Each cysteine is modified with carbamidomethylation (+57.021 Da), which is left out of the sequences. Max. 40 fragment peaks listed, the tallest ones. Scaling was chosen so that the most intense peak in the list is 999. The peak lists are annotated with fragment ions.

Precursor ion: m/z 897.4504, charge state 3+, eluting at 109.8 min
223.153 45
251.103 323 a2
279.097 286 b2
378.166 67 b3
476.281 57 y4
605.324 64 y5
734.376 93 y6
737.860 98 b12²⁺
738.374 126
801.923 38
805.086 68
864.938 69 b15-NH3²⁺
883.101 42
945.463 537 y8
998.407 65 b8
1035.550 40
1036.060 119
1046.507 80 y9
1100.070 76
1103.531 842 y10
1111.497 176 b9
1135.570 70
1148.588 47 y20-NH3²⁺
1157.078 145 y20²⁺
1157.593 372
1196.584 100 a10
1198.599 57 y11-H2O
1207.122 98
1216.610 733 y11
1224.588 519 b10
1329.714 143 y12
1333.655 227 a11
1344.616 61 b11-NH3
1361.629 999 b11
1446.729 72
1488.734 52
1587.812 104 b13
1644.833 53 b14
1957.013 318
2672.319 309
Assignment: DYVDQLNQILHILGTPNEETLSR with a sodium ion in place of a proton (+21.982 Da) (unlocalised), 0.90
Source protein: Mitogen-activated protein kinase (mak1, A0A8S8ZXR9); Residues: 233-255; Organism: Sordaria macrospora; Measured neutral mass: 2689.329 Da

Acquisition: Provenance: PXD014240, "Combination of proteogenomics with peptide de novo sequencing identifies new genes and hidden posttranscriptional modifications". In terms of species, the sample is from Sordaria macrospora. Experimental condition: strain: R19027 (wild type); genotype: wild type; genome: PRJNA391581; material: mycelium; time: 7 days; medium: BMM liquid medium; method: trypsin digestion, pH 8. Proteolysis was carried out with trypsin.